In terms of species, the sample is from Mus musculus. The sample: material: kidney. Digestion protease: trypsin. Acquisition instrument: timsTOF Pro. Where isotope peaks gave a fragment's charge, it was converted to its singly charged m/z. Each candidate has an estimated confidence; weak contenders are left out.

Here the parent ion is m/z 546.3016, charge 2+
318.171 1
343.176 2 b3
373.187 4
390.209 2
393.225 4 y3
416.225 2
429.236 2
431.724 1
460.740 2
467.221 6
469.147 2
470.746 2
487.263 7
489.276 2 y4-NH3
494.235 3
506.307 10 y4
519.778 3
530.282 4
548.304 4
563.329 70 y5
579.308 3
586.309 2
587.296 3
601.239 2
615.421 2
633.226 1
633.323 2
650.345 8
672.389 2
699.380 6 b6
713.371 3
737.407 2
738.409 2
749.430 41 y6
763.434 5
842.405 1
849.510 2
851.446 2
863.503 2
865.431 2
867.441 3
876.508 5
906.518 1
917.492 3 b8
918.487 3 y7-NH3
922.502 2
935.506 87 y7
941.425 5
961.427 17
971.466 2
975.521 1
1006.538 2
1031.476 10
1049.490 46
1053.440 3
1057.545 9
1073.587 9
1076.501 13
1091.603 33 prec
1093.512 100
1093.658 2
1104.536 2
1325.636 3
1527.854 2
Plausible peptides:
* GVWK(+58.01)GLFAR (likely)